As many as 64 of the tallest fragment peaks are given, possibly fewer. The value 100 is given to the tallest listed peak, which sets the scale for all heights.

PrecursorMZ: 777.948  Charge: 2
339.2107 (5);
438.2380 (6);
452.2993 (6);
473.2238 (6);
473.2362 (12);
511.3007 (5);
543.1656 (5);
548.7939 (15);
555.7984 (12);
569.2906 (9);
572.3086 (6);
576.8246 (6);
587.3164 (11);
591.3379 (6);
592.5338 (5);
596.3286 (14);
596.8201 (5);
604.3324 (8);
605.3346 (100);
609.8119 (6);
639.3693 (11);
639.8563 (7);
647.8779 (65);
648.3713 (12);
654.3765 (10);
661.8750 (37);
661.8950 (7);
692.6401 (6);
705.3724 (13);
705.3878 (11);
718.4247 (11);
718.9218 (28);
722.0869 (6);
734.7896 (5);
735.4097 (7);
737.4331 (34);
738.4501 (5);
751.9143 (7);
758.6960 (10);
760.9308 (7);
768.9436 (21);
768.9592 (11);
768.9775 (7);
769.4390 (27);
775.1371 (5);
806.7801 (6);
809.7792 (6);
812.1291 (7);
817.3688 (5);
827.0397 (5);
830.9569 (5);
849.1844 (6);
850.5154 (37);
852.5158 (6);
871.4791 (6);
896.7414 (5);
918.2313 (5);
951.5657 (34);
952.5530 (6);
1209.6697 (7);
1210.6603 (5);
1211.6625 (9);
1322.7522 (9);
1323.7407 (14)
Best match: PVVRDAVITSNGLLT
Confidence in the match: 0.99
Lower-ranked matches: none
Elemental formula: C68H119N19O22 | Monoisotopic mass: 1553.8777 Da | Matched intensity: 46% | Bond coverage: 8 of 14 | Neutral mass: 1553.881 Da
Annotation: y6 (604.33) | y7 (705.37) | b4 (452.30) | b7 (737.43) | b8 (850.52) | b9 (951.57) | b11 2+ (576.82) | b12 (1209.67) | b12 2+ (605.33) | b13 (1322.75) | b13 2+ (661.88) | b14 2+ (718.42) | b12-H2O 2+ (596.33) | b12-NH3 2+ (596.82) | precursor-H2O 2+ (768.94) | precursor-NH3 2+ (769.44)

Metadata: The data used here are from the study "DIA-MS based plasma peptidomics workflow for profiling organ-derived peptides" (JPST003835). The sample under study is from Mus musculus. Sample details: material: liver; extract: endogenous peptide extract. The peptides were not produced by a protease digestion step. The instrument was timsTOF HT.